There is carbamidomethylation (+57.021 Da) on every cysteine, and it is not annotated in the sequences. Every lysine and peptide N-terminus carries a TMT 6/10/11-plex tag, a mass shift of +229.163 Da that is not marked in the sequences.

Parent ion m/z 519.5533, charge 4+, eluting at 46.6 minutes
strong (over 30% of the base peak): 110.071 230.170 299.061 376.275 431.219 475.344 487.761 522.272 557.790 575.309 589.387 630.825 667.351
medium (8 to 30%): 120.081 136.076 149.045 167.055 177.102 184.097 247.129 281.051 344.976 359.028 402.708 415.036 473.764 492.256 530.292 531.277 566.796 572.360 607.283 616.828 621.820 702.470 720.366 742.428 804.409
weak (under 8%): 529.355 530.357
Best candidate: NWHHGLSAQILNVK
Estimated confidence: 0.99
Molecular formula: C89[13C]8H153N25[15N]2O23; Monoisotopic mass: 2074.1842 Da; Error: -0.0 ppm; Intensity explained: 64%; Backbone bonds with an ion: 12 of 13; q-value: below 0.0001; Protein match: Isoform 5 of LIM domain-binding protein 3 (Ldb3, Q9JKS4-5); Precursor neutral mass: 2074.184 Da
Explained peaks:
376.275: y1 +K
475.344: y2 +V
589.387: y3 +N
702.470: y4 +L
530.292: b2 +NW
667.351: b3 +H
804.409: b4 +H
402.708: b4^2+
431.219: b5^2+ +G
487.761: b6^2+ +L
531.277: b7^2+ +S
566.796: b8^2+ +A
630.825: b9^2+ +Q
572.360: y3-NH3
522.272: b7-H2O^2+
557.790: b8-H2O^2+
621.820: b9-H2O^2+
110.071: H immonium
230.170: intact tag

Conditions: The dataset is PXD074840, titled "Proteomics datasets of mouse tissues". Source organism: Mus musculus. Conditions of this sample: strain: C57BL/6N; sex: male and female mixed in TMT set. Digested with trypsin. Spectra were recorded on Orbitrap Exploris 240 using HCD fragmentation.